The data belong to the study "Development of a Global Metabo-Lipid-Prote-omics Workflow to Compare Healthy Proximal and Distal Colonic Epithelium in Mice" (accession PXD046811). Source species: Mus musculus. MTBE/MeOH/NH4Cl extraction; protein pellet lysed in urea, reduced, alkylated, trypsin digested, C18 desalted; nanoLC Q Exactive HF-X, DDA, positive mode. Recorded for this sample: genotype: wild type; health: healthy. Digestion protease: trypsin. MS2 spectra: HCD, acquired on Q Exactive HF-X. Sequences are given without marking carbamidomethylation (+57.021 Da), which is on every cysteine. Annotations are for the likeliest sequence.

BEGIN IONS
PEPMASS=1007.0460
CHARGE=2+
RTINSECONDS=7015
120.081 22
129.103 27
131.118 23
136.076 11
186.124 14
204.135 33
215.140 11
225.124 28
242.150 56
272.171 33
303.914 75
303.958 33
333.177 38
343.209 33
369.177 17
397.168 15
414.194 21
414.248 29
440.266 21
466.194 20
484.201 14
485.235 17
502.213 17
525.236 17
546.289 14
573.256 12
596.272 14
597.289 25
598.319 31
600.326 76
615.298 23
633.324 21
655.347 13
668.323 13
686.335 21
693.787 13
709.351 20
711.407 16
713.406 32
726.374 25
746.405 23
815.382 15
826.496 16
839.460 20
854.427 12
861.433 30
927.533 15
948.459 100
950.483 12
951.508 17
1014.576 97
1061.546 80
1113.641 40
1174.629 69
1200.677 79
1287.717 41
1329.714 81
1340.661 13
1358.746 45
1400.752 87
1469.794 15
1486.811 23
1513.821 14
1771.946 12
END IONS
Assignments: 948.46 -> y9, 1061.55 -> y10, 1174.63 -> y11, 242.15 -> b2, 1358.75 -> y13, 1287.72 -> y12, 333.18 -> y3, 204.14 -> y2, 861.43 -> y8, 225.12 -> b2-17, 129.10 -> y1-18, 726.37 -> b7, 746.41 -> y7, 1486.81 -> y14, 633.32 -> y6, 414.19 -> b4, 839.46 -> b8, 709.35 -> b7-17, 397.17 -> b4-17, 1469.79 -> y14-17, 546.29 -> y5, 186.12 -> y2-18, 655.35 -> b6, 1771.95 -> y17
Top hit: LQN[+0.9840]GLQALLISDLSNVEGK
Assignment confidence: 0.95
Mods: deamidation on N3; Chemical formula: C87H149N23O31; Error: -0.8 ppm; Explained intensity: 40%; Bonds covered: 14 of 18; Species: Mus musculus; Observed mass: 2012.077 Da; Order not fixed by the main ion series: L1-Q2, N3-G4, N15-V16, G18-K19